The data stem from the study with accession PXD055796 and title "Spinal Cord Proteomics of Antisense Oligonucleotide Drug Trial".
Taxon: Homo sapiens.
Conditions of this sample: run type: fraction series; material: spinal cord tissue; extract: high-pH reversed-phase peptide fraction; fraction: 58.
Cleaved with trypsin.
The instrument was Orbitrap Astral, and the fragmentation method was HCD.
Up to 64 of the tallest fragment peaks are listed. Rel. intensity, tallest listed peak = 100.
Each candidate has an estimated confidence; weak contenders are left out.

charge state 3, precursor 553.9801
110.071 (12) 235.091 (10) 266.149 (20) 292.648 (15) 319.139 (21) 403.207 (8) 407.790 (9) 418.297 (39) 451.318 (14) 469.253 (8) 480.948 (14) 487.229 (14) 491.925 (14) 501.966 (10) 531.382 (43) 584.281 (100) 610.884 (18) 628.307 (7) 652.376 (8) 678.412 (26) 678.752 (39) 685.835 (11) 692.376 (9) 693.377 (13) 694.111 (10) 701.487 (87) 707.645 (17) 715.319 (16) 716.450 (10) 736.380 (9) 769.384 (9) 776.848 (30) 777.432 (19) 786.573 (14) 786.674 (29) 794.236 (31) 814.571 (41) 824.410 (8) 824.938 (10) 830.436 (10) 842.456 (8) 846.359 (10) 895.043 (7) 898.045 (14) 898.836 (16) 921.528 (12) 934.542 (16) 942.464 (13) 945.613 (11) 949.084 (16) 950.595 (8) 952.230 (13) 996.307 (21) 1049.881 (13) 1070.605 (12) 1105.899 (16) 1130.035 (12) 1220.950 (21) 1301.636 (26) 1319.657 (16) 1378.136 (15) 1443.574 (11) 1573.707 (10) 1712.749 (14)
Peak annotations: Imm-H 110.071, int. PPA 266.149, y(5)++ 292.648, y(2)+ 319.139, int. PPAH 403.207, b(1)+ 418.297, y(4)+ 487.229, b(2)+ 531.382, y(5)+ 584.281, b(4)+ 701.487, y(6)+ 715.319, a(5)+ 786.573, b(5)+ 814.571, y(7)+ 846.359, b(6)+ 945.613
Sequences that fit:
- (+304.21)-LILGLMMPPAHY [99%]
Mods: a TMTpro tag on the N-terminus; Monoisotopic mass: 1658.9213 Da; Precursor mass error: -1.7 ppm; Matched intensity: 39%; Bonds covered: 8 of 11; Protein: Annexin A6 (ANXA6, P08133); Location: 428-439; Species: Homo sapiens; Measured neutral mass: 1658.918 Da; Peptide ends: one end was not made by the enzyme; Order taken from the database: L3-G4, P9-A10, H11-Y12